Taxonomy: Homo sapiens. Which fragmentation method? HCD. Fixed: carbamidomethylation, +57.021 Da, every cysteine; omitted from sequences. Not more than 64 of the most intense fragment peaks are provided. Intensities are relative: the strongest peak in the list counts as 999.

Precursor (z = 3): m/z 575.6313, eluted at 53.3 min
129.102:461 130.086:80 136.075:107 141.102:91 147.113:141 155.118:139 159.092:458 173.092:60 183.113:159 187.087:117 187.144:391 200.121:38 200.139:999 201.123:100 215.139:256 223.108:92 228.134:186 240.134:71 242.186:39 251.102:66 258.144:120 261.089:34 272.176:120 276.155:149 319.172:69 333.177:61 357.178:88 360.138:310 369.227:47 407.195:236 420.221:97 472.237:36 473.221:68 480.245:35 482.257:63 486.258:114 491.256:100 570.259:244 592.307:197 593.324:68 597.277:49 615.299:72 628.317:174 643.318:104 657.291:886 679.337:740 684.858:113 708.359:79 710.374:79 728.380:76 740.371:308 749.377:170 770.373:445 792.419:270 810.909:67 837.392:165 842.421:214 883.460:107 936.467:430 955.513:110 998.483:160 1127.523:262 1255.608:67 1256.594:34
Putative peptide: NIELKEDILSYMEK 0.99
Modified residues: none
Formula: C76H125N17O26S
Calculated monoisotopic mass: 1723.8702 Da
Precursor error: +1.1 ppm
Neutral mass: 1723.872 Da
Order not fixed by the main ion series: N1-I2
Explained peaks:
- 129.10: y1-H2O
- 130.09: y1-NH3
- 136.08: Y immonium
- 147.11: y1
- 183.11: internal LS-H2O
- 200.14: a2
- 201.12: internal LS
- 223.11: internal SY-CO
- 228.13: b2
- 242.19: internal LK
- 251.10: internal SY
- 258.14: y2-H2O
- 261.09: internal ME
- 276.16: y2
- 357.18: b3
- 407.20: y3
- 486.26: internal LKED
- 570.26: y4
- 628.32: y10^2
- 657.29: y5
- 684.86: y11^2
- 710.37: b6-NH3
- 740.37: y12-H2O^2
- 749.38: y12^2
- 770.37: y6
- 842.42: b7
- 883.46: y7
- 955.51: b8
- 998.48: y8
- 1127.52: y9
- 1255.61: y10